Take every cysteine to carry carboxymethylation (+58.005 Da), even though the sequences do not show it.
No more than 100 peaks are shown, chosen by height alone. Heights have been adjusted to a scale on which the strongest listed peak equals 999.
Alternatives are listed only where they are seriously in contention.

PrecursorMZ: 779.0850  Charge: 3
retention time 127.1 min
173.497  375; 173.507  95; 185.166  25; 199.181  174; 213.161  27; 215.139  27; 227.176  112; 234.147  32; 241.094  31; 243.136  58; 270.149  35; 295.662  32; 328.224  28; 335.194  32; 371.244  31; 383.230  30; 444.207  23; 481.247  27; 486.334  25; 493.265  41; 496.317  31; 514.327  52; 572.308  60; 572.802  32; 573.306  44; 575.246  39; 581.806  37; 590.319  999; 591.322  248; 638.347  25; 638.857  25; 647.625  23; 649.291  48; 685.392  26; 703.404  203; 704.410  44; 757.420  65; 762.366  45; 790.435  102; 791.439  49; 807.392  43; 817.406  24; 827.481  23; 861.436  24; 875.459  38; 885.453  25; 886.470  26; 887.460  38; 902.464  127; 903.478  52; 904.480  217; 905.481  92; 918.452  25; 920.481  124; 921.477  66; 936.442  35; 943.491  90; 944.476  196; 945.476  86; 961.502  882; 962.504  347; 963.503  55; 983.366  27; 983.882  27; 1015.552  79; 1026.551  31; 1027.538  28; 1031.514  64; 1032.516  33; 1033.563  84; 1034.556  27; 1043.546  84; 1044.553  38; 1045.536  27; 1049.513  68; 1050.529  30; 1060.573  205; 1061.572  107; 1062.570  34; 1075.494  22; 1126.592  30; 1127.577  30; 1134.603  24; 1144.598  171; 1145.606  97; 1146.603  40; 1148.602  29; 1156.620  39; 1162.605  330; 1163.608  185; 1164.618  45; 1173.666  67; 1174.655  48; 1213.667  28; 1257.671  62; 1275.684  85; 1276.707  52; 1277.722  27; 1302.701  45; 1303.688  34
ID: ILTSVDQYLELVGNSLPGTTSK 99%
Precursor error: +0.6 ppm
Explained intensity: 78%
Cleavages seen: 16 of 21
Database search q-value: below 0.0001
Residues the ladder does not order: S4-V5, D6-Q7, G18-T19, S21-K22
Interpreted peaks: 234.15 [y(2)] | 335.19 [y(3)] | 493.27 [y(5)] | 590.32 [y(6)] | 295.66 [y(6)++] | 703.40 [y(7)] | 790.44 [y(8)] | 904.48 [y(9)] | 961.50 [y(10)] | 481.25 [y(10)++] | 1060.57 [y(11)] | 1173.67 [y(12)] | 1302.70 [y(13)] | 227.18 [b(2)] | 328.22 [b(3)] | 514.33 [b(5)] | 757.42 [b(7)] | 920.48 [b(8)] | 1033.56 [b(9)] | 1162.61 [b(10)] | 1275.68 [b(11)] | 572.31 [y(6)-H2O] | 685.39 [y(7)-H2O] | 886.47 [y(9)-H2O] | 887.46 [y(9)-NH3] | 943.49 [y(10)-H2O] | 944.48 [y(10)-NH3] | 1043.55 [y(11)-NH3] | 1156.62 [y(12)-NH3] | 496.32 [b(5)-H2O] | 902.46 [b(8)-H2O] | 1015.55 [b(9)-H2O] | 1144.60 [b(10)-H2O] | 1257.67 [b(11)-H2O] | 199.18 [a(2)] | 486.33 [a(5)] | 185.17 [int LV-CO] | 213.16 [int LV] | 215.14 [int LT] | 243.14 [int LE] | 573.31 [y(6)-H2O isotope] | 591.32 [y(6) isotope] | 704.41 [y(7) isotope] | 791.44 [y(8) isotope] | 905.48 [y(9) isotope] | 921.48 [b(8) isotope] | 945.48 [y(10)-NH3 isotope] | 962.50 [y(10) isotope] | 963.50 [y(10) 2nd isotope] | 1044.55 [y(11)-NH3 isotope] | 1061.57 [y(11) isotope] | 1062.57 [y(11) 2nd isotope] | 1145.61 [b(10)-H2O isotope] | 1146.60 [b(10)-H2O 2nd isotope] | 1163.61 [b(10) isotope] | 1164.62 [b(10) 2nd isotope]

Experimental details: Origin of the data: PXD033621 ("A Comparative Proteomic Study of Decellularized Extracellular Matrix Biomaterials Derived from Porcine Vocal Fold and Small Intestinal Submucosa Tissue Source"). Taxonomy: Sus scrofa. Conditions of this sample: material: vocal fold; treatment: decellularized. Enzyme used for proteolysis: trypsin. Spectra from Orbitrap Fusion.